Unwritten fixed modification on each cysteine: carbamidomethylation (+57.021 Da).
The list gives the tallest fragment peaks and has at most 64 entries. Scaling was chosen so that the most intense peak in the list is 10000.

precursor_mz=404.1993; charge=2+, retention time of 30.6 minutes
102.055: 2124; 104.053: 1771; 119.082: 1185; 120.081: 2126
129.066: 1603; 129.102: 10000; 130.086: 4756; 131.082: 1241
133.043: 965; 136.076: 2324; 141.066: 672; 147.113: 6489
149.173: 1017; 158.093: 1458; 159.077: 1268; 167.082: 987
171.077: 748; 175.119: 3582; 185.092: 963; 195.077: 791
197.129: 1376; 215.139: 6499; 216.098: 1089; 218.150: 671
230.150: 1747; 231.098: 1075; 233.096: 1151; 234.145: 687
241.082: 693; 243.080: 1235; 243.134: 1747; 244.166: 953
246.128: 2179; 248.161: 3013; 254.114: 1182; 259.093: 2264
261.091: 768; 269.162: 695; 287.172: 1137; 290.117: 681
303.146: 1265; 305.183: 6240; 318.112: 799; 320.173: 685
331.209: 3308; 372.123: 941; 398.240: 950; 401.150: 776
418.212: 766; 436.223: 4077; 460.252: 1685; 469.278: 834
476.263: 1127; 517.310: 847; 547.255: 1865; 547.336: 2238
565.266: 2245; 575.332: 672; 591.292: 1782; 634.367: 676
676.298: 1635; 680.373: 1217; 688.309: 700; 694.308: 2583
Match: LEEMGTK, probability 99%
Mods: none; Calculated monoisotopic mass: 806.3844 Da; Precursor error: -0.4 ppm; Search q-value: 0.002; Source protein: UDP-N-acetylglucosamine 1-carboxyvinyltransferase (murA, Q8RIQ1); Precursor neutral mass: 806.384 Da; Order not shown by the fragments: none
Annotation: immonium E = 102.055 | immonium M = 104.053 | y1-H2O = 129.102 | y1-NH3 = 130.086 | y1 = 147.113 | a2 = 215.139 | y2-H2O = 230.150 | b2 = 243.134 | y2 = 248.161 | y3-H2O = 287.172 | int MGT = 290.117 | y3 = 305.183 | int EMG = 318.112 | y4-H2O = 418.212 | y4 = 436.223 | y5-H2O = 547.255 | y5 = 565.266 | y6-H2O = 676.298 | y6 = 694.308

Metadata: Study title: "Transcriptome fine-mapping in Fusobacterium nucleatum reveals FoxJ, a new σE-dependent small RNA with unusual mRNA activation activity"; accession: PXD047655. This sample is of Fusobacterium nucleatum subsp. nucleatum ATCC 23726 origin. Sample details: strain: ATCC 23726; material: cells; genome: NZ_CP028109.1. enzyme=trypsin. Peptides were fragmented with HCD and the spectra were recorded on Orbitrap Fusion.